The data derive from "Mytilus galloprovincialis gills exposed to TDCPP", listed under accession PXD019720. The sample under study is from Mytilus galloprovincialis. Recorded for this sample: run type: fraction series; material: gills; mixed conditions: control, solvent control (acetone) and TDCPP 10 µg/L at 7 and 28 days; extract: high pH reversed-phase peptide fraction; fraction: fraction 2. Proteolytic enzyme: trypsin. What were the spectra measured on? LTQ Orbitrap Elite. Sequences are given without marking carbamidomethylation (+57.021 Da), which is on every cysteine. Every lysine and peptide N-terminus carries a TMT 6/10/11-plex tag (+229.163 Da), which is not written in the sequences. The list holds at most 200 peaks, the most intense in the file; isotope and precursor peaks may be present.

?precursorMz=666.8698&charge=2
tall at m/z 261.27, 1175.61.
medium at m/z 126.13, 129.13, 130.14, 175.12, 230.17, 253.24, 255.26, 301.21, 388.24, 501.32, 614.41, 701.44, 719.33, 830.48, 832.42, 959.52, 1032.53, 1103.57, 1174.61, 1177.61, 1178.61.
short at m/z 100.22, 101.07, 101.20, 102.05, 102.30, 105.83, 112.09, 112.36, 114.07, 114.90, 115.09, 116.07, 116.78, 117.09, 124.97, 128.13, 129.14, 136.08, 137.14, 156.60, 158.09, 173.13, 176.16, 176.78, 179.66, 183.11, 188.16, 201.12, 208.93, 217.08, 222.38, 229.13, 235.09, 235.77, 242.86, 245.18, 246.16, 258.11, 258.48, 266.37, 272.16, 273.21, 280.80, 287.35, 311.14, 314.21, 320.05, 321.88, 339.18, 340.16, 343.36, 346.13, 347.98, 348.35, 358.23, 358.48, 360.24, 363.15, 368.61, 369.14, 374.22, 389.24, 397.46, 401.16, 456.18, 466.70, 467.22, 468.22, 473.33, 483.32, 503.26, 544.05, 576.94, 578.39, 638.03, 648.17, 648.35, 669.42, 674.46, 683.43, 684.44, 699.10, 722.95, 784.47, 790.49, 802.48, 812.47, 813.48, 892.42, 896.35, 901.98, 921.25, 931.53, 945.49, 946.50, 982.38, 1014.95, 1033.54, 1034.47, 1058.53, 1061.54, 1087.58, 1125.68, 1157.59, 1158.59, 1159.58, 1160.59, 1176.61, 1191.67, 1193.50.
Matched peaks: y1 175.12, y2 246.16, y3 374.22, y4 503.26, y6 719.33, y7 832.42, y8 945.49, y9 1032.53, b1 301.21, b2 388.24, b3 501.32, b4 614.41, b5 701.44, b6 830.48, b7 959.52, b8 1087.58, y1-NH3 158.09, y2-NH3 229.13, b3-H2O 483.32, b5-H2O 683.43, b6-H2O 812.47, a1 273.21, a2 360.24, a3 473.33, a6 802.48, a7 931.53, int(SII) 314.21, int(SEE) 346.13, Imm-Q 101.07, Imm-E 102.05, Imm-R-NH3 112.09, intact tag 230.17, reporter ion 126.13, reporter ion 128.13, reporter ion 129.13, reporter ion 129.14, reporter ion 130.14, b2+i 389.24, b6-H2O+i 813.48, y8+i 946.50, y9+i 1033.54
Match: ASIISEEQAR
Confidence: 0.99
Modified residues: only the fixed ones; Error: +0.2 ppm; Intensity explained: 45%; Bonds covered: 9 of 9; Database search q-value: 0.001; Species: Mytilus galloprovincialis; Measured neutral mass: 1331.725 Da